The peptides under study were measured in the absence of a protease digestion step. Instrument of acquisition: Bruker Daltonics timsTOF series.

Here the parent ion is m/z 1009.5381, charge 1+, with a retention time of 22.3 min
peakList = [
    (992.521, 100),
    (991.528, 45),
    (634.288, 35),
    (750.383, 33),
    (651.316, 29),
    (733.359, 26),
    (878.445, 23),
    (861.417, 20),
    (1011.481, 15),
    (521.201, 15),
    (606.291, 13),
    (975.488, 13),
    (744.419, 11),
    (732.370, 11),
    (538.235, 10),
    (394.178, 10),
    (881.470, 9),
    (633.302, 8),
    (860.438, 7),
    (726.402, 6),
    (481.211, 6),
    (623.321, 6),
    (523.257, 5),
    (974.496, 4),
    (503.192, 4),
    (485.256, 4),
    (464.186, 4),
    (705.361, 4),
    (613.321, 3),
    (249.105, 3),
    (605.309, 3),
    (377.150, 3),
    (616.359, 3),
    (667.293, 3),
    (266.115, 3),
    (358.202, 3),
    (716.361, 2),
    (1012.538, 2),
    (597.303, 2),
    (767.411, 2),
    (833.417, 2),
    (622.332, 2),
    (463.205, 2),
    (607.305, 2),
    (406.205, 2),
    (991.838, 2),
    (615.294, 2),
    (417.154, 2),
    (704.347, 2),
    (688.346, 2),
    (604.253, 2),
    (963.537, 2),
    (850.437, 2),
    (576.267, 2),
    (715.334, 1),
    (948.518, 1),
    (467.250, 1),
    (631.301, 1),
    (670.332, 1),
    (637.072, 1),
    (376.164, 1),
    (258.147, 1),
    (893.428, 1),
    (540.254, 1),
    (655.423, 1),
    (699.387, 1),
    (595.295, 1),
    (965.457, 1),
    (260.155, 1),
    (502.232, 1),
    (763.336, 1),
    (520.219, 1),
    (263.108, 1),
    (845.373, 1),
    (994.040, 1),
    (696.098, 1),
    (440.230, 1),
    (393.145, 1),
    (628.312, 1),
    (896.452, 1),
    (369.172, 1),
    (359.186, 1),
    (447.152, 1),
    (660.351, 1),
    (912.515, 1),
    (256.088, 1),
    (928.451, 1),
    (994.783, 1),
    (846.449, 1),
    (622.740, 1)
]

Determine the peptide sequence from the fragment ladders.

The precursor's neutral mass is 1008.531 Da, given m/z 1009.5381 and charge 1+.

y ions in order from the C-terminus, measured from water plus a proton (19.018):
y2 260.155: +241.137 = possibly L/I + Q (order not shown)
y? 616.359: +356.204 = a gap, left open
y? 744.419: +128.060 = Q
y? 881.470: +137.051 = H
Beyond the last y ion, up to the whole peptide (MH+): 128.07 = Q

b ions, from the N-terminus, starting at a proton (1.007):
b2 266.115: +265.108 = possibly H + Q (order not shown)
b3 394.178: +128.063 = Q
b4 481.211: +87.033 = S
b5 538.235: +57.024 = G
b6 651.316: +113.081 = L/I
b7 750.383: +99.067 = V
b8 878.445: +128.062 = Q
MH+ minus water minus the last b ion: 113.08 = L/I

QHQSGIVQL, calculated mass 1008.535 Da, is the peptide that was matched. The ladders do not distinguish L from I.

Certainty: very strong
Assignments: 258.15 int SGI, 260.16 y_2, 266.12 b_2, 394.18 b_3, 463.21 b_4-18, 464.19 b_4-17, 481.21 b_4, 520.22 b_5-18, 521.20 b_5-17, 538.24 b_5, 616.36 y_6, 623.32 a_6, 633.30 b_6-18, 634.29 b_6-17, 651.32 b_6, 726.40 y_7-18, 732.37 b_7-18, 733.36 b_7-17, 744.42 y_7, 750.38 b_7, 850.44 a_8, 860.44 b_8-18, 861.42 b_8-17, 878.45 b_8, 881.47 y_8, 991.53 precursor-18, 992.52 precursor-17